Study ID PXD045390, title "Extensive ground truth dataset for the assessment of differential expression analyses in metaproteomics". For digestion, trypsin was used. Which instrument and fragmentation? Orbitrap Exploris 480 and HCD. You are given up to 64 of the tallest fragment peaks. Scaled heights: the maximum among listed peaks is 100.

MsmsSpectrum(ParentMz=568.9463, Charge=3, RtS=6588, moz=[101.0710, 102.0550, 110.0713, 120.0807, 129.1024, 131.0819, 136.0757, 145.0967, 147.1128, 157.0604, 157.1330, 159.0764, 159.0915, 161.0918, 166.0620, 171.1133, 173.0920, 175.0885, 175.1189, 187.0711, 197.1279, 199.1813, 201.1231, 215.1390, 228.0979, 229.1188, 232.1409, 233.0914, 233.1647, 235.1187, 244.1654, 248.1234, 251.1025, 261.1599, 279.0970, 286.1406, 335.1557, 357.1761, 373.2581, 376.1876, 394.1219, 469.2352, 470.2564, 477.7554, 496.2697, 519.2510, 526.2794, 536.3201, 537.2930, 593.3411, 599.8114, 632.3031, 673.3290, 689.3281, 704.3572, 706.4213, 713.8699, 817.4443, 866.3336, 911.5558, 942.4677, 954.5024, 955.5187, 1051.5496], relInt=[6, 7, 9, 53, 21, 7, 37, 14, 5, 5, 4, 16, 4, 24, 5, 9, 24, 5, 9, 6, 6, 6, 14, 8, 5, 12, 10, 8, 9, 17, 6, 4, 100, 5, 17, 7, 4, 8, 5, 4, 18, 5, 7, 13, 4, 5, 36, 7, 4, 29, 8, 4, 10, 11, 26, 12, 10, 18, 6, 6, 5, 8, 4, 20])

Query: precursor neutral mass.
Mass (neutral) 1703.817 Da, computed as (m/z − 1.00728) × 3.

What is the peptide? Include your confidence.
1) DYDIFPHIETIEGR (prob. 0.99)

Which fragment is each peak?
102.0550 immonium E, 110.0713 immonium H, 120.0807 immonium F, 136.0757 immonium Y, 159.0764 internal EG-CO, 175.1189 y1, 187.0711 internal EG, 197.1279 internal TI-H2O, 201.1231 internal DI-CO, 215.1390 internal TI, 229.1188 internal DI, 232.1409 y2, 233.1647 internal IF-CO, 235.1187 internal PH, 251.1025 a2, 261.1599 internal IF, 279.0970 b2, 376.1876 internal DIF, 394.1219 b3, 469.2352 y8-NH3 2+, 477.7554 y8 2+, 526.2794 y9 2+, 599.8114 y10 2+, 704.3572 y6, 713.8699 y12 2+, 817.4443 y7, 954.5024 y8, 1051.5496 y9